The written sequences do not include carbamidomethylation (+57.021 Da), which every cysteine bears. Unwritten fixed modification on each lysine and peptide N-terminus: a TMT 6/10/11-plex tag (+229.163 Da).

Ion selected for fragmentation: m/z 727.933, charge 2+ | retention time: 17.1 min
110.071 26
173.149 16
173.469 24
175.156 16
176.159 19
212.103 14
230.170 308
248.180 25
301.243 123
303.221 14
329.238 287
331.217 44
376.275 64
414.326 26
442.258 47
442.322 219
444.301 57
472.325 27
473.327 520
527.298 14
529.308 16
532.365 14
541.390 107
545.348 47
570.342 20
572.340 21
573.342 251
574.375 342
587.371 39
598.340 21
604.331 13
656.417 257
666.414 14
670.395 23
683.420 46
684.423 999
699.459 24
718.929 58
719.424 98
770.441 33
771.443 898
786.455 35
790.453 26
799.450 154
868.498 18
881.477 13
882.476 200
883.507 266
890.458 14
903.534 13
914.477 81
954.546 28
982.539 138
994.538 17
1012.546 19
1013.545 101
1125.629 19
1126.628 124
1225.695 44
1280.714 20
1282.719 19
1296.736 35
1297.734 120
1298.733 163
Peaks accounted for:
y1: 376.28
y2: 473.33
y3: 587.37
y4: 684.42
y5: 799.45
y6: 914.48
y7: 1013.55
y8: 1126.63
b1: 329.24
b2: 442.32
b3: 541.39
b4: 656.42
b5: 771.44
b6: 868.50
b7: 982.54
y3-17: 570.34
y4-18: 666.41
a1: 301.24
a2: 414.33
a7: 954.55
parent-18(2+): 718.93
parent-17(2+): 719.42
PN internal: 212.10
cleaved tag: 230.17
Proposed peptides:
- VIVDDPNPK	almost certain, 99%
Calculated mass: 1453.8546 Da
Bond coverage: 8 of 8
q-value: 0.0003
From protein: Prohibitin-like protein (CTHT_0006590, G0RYG3)
Location: 48-56
Species: Chaetomium thermophilum
Observed mass: 1453.851 Da
Stretches of unproven order: none
Likely co-fragmented peptide: TLEPPDPTK, 2+, precursor 728.43. Ions: b2 444.30, b3 573.34, y3 574.38, b4 670.40, y5 786.46, b6 882.48, y6 883.51, y7 1012.55, y8 1125.63

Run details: Organism of origin: Thermochaetoides thermophila. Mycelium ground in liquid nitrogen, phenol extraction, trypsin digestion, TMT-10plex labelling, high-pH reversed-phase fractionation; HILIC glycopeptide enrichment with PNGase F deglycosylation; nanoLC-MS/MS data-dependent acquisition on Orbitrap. Conditions of this sample: strain: CGMCC 3.17990; material: mycelium; medium: CCM medium; time: 3 days growth; temperature: 30, 50 and 55 °C mixed in one TMT set; fraction: 13. Protease used: trypsin. Data were collected with HCD fragmentation on Q Exactive Plus.